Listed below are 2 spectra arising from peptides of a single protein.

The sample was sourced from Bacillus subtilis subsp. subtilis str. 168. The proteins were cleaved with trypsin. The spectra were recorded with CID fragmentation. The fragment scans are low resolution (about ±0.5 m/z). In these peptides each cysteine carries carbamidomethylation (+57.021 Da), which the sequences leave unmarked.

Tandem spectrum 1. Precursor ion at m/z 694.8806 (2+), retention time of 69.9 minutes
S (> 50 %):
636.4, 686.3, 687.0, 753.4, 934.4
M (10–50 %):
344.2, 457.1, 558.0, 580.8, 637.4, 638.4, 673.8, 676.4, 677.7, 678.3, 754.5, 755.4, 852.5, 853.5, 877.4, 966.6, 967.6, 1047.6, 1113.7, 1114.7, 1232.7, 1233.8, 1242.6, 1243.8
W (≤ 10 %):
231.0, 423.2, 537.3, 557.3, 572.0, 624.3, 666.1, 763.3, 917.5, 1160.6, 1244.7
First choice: RPISIADVNFEK [99%]
Explained peaks:
  423.2 y3
  537.3 y4
  557.3 b10^2
  636.4 y5
  637.4 y5+i
  686.3 parent-H2O^2
  753.4 b7
  754.5 b7+i
  852.5 b8
  917.5 y8-H2O
  966.6 b9
  967.6 b9+i
  1113.7 b10
  1232.7 y11
  1242.6 b11

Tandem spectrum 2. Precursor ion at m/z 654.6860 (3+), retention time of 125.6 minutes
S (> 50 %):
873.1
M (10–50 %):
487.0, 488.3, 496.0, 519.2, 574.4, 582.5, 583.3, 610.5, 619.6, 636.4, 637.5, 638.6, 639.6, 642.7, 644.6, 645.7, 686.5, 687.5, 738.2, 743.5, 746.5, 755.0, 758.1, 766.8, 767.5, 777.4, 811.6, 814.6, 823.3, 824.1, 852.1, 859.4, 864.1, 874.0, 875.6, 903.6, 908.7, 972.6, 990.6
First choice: KLEFDILLSCGPTPMLK [99%]
Explained peaks:
  487.0 b8^2 or y9-H2O^2
  488.3 y4
  496.0 y9^2
  610.5 b10^2
  686.5 y6
  738.2 b13^2
  743.5 y7
  746.5 b6
  852.1 b15^2 or y15-H2O^2
  859.4 b7
  903.6 y8
  908.7 b16^2
  972.6 b8
  990.6 y9

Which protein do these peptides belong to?
Dihydroorotate dehydrogenase B (NAD(+)), electron transfer subunit (pyrK, P25983).

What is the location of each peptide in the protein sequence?
RPISIADVNFEK (52-63), KLEFDILLSCGPTPMLK (183-199).

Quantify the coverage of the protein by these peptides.
Coverage 11% (29/256 residues).